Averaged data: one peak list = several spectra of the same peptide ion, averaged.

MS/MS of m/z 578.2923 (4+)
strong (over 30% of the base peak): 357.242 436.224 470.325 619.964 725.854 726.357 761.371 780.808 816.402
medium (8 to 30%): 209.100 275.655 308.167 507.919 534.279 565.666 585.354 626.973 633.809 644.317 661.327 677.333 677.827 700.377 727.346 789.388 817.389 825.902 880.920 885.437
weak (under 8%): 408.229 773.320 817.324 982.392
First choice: AHVQPQQAPSHADKDN[Deamidated]DLPIK (99%)
Mods: deamidation on N16
Formula: C99H156N30O34
Theoretical neutral mass: 2309.1400 Da
Matched intensity: 75%
Cleavages seen: 12 of 20
Residues whose order the peaks leave open: A1-H2, P5-Q6, H11-D15, P19-K21
Peak identities:
209.100 → b2
308.167 → b3
357.242 → y3
408.229 → a4
436.224 → b4
470.325 → y4
507.919 → y14³⁺
585.354 → y5
633.809 → y11²⁺
644.317 → b6-NH3
661.327 → b6
677.333 → y12²⁺
677.827 → y12²⁺ M+1
700.377 → y6
725.854 → y13²⁺
726.357 → y13²⁺ M+1
761.371 → y14²⁺
789.388 → b7
816.402 → y15-H2O²⁺
880.920 → y16-NH3²⁺

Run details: Derived from Zea mays. Note that fragmentation was by CID.